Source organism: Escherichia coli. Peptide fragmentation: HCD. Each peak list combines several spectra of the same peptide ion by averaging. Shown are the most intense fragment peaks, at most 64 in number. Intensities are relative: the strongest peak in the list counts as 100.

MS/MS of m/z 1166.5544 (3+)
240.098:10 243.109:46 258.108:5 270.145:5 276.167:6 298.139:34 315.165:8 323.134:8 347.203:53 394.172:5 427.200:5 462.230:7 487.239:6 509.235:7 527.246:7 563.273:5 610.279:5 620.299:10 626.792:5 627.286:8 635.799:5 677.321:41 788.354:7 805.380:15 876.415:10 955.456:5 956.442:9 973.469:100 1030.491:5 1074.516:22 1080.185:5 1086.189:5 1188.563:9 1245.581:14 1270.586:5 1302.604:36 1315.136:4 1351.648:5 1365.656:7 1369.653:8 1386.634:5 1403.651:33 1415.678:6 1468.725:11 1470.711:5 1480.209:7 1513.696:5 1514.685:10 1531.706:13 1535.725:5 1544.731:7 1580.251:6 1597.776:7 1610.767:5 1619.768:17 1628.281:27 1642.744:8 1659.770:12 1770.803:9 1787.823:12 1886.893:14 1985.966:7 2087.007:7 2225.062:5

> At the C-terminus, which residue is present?
R = arginine.

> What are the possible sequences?
NQPAEQTTTTTTHTVVQQQTGGNTPAQGGTDATR, 99%

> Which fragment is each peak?
240.10 is internal EQ-H2O, 243.11 is b2, 258.11 is internal EQ, 270.15 is internal TPA, 276.17 is y2, 298.14 is internal PAE, 323.13 is b3-NH3, 347.20 is y3, 394.17 is b4-NH3, 462.23 is y4, 487.24 is y10^2, 527.25 is internal PAEQT, 563.27 is y5, 620.30 is y6, 677.32 is y7, 788.35 is y8-NH3, 805.38 is y8, 876.42 is y9, 955.46 is y10-H2O, 956.44 is y10-NH3, 973.47 is y10, 1074.52 is y11, 1188.56 is y12, 1245.58 is y13, 1302.60 is y14, 1386.63 is y15-NH3, 1403.65 is y15, 1415.68 is y28^2, 1470.71 is y29-H2O^2, 1513.70 is y16-H2O, 1514.69 is y16-NH3, 1531.71 is y16, 1535.73 is y30-NH3^2, 1619.77 is y32-NH3^2, 1628.28 is y32^2, 1642.74 is y17-NH3, 1659.77 is y17, 1770.80 is y18-NH3, 1787.82 is y18, 1886.89 is y19, 1985.97 is y20, 2087.01 is y21